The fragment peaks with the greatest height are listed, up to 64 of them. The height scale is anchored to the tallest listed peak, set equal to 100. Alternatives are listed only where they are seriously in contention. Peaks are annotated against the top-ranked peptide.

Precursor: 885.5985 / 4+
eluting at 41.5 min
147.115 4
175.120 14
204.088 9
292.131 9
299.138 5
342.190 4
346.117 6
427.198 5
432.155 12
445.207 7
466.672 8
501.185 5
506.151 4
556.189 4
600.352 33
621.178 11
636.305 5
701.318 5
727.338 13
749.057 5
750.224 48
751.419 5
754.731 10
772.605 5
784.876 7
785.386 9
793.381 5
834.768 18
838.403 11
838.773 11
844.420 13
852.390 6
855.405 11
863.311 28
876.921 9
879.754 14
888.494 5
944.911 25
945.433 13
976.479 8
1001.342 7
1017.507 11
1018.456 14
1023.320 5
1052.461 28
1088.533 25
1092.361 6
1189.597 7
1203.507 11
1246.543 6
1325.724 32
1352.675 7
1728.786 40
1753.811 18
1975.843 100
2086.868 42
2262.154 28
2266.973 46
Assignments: 175.120 y_1 | 292.131 internal YQ | 346.117 b_2 | 506.151 b_3 | 600.352 y_5 | 621.178 b_4 | 750.224 b_5 | 784.876 y_13++ | 863.311 b_6 | 888.494 y_7 | 944.911 y_15++ | 1017.507 y_8 | 1023.320 b_7 | 1052.461 y_17++ | 1092.361 b_8-H2O | 1189.597 y_10 | 1352.675 y_11 | 1728.786 y_14 | 1975.843 y_16 | 2086.868 y_17-NH3 | 2266.973 y_18
Plausible peptides:
* [Carbamidomethyl]-C[Carbamidomethyl]QC[Carbamidomethyl]DELC[Carbamidomethyl]SYYQSC[Carbamidomethyl]C[Carbamidomethyl]TDYTAEC[Carbamidomethyl]KPQVTR: 0.75
* something unlisted: 0.25
Measured neutral mass: 3538.365 Da

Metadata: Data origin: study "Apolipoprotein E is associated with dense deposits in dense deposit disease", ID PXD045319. Organism: Homo sapiens. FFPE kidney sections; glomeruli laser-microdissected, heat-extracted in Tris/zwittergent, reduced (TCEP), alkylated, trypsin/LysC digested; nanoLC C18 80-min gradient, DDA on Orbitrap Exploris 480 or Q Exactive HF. Sample conditions: material: laser-microdissected glomeruli (FFPE kidney biopsy); clinical group: dense deposit disease. Protein digestion was performed with trypsin.